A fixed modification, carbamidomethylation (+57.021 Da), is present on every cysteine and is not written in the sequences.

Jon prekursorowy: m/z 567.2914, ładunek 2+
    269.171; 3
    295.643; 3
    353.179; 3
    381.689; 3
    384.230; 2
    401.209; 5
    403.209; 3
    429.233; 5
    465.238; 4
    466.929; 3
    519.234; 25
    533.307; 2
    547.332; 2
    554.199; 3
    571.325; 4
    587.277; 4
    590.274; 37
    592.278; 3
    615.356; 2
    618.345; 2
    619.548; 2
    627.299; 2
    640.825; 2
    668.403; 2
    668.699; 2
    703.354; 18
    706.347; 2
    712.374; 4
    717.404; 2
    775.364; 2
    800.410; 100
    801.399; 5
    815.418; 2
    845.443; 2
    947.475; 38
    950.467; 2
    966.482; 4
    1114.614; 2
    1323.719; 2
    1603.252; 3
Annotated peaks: 519.234: y4 | 590.274: y5 | 295.643: y5^2 | 703.354: y6 | 800.410: y7 | 947.475: y8 | 615.356: b6 | 465.238: y8-H2O^2
Peptide call: SVFPLAPCSR (very high, 99%)
Formula: C50H80N14O14S | Monoisotopic mass: 1132.5699 Da | Error: -1.5 ppm | Bond coverage: 5 of 9 | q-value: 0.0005 | Precursor neutral mass: 1132.568 Da | Termini: one end was not made by the enzyme

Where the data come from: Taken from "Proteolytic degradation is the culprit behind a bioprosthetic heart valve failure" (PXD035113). The sample was obtained from Homo sapiens. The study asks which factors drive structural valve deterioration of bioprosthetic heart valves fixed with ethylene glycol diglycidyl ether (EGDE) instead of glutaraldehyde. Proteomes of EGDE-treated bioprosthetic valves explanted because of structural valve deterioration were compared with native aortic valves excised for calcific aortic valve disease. The protease here was trypsin. Spectrometer: maXis.